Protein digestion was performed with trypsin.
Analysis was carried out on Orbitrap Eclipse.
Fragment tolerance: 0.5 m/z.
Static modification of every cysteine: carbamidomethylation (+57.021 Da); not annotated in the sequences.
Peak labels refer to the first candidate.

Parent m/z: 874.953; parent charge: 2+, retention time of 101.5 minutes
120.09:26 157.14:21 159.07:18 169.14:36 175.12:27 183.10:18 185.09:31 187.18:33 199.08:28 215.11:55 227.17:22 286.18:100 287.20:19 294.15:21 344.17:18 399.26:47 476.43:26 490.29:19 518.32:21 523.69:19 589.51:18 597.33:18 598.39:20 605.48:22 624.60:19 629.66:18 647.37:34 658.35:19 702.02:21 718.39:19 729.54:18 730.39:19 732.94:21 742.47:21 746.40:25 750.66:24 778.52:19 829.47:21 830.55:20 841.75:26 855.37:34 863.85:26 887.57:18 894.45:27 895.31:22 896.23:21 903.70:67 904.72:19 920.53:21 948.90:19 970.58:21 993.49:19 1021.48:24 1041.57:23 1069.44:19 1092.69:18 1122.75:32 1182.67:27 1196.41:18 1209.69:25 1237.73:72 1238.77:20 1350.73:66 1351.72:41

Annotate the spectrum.
120.09,imm F
187.18,a2
215.11,b2
286.18,b3
399.26,b4
518.32,y4
647.37,y5
746.40,y6
1021.48,y8
1122.75,y9
1237.73,y10
1238.77,y10+i
1350.73,y11
1351.72,y11+i

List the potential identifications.
DVALLDTQFVEELEK
Reliability: secure